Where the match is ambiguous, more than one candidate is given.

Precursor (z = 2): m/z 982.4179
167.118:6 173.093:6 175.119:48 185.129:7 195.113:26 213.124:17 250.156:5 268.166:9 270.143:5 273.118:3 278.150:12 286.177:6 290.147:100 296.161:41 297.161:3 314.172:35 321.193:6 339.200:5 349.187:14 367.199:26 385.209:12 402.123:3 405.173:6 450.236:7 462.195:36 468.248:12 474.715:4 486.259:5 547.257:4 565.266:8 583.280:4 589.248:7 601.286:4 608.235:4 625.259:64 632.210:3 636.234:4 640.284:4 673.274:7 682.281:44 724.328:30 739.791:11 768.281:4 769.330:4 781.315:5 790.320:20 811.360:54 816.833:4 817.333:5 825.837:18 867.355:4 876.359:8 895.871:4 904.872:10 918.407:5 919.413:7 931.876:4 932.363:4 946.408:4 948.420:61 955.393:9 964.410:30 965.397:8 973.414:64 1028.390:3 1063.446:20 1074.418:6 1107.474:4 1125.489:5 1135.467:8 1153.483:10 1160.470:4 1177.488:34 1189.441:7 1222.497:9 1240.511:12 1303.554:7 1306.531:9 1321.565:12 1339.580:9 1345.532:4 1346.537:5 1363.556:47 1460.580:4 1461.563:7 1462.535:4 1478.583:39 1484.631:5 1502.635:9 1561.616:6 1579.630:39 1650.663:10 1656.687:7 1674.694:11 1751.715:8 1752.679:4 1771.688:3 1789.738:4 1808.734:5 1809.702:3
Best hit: [Acetyl]-LGTATDGENDHSVYGDDR
Confidence: 65%
Alternative assignments: something else (35%)
Observed mass: 1962.821 Da
Fragment annotation: 173.093 int TA, 175.119 y1, 185.129 a2, 195.113 b2-H2O, 213.124 b2, 273.118 y2-NH3, 286.177 a3, 290.147 y2, 296.161 b3-H2O, 314.172 b3, 367.199 b4-H2O, 385.209 b4, 405.173 y3, 462.195 y4, 468.248 b5-H2O, 486.259 b5, 583.280 b6-H2O, 589.248 y10++, 601.286 b6, 608.235 y5-NH3, 625.259 y5, 673.274 y12-H2O++, 682.281 y12++, 724.328 y6, 739.791 y13++, 781.315 y14-H2O++, 790.320 y14++, 811.360 y7, 816.833 y15-H2O++, 817.333 y15-H2O++ isotope, 825.837 y15++, 867.355 y16-H2O++, 876.359 y16++, 895.871 y17-H2O++, 904.872 y17++, 948.420 y8, 973.414 precursor-H2O++, 1063.446 y9, 1125.489 a11, 1135.467 b11-H2O, 1153.483 b11, 1160.470 y10-NH3, 1177.488 y10, 1222.497 b12-H2O, 1240.511 b12, 1306.531 y11, 1321.565 b13-H2O, 1339.580 b13, 1345.532 y12-H2O, 1346.537 y12-NH3, 1363.556 y12, 1460.580 y13-H2O, 1461.563 y13-NH3, 1478.583 y13, 1484.631 b14-H2O, 1502.635 b14, 1561.616 y14-H2O, 1579.630 y14, 1650.663 y15, 1656.687 b16-H2O, 1674.694 b16, 1751.715 y16, 1808.734 y17

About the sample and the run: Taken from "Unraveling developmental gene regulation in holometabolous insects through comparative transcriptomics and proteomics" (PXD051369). organism=Bombyx mori. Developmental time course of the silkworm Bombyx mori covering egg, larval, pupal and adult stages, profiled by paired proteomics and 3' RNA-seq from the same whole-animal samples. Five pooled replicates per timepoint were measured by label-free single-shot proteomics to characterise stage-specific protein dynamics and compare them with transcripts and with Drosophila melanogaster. Sample conditions: material: whole animal; time: pupa, day 3 post-pupation; stage: pupa. Proteins were subjected to digestion with trypsin. Spectra were acquired by HCD fragmentation; the instrument was Orbitrap Exploris 480.